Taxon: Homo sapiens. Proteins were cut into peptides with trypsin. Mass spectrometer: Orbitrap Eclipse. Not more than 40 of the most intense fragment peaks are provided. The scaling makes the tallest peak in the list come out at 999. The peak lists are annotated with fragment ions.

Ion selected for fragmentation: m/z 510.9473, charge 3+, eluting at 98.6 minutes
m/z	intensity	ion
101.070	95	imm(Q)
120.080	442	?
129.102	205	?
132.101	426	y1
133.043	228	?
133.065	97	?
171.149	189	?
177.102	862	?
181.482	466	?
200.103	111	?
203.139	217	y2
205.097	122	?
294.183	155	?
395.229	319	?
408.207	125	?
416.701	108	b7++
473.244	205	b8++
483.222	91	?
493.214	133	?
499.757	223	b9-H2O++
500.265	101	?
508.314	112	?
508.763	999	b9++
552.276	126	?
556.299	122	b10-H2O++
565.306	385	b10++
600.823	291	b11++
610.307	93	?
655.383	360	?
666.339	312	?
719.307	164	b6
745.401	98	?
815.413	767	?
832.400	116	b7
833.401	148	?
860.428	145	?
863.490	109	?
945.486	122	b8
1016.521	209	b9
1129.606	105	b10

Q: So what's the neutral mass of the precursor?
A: The expression (m/z − 1.00728) × 3 evaluates to 1529.820 Da.

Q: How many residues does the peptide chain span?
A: The peptide has 14 residues.

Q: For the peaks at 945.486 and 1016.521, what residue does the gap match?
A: Delta = 71.035; match: alanine (A) (residue mass 71.037).

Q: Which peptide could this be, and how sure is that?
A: ESDHIHIIALAQAL
Confidence in the match: 0.99

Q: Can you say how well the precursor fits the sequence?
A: Since the calculated m/z is 510.9473, the error works out to -0.1 ppm.

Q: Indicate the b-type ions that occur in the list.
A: b6, b7, b8, b9, b10 and b11.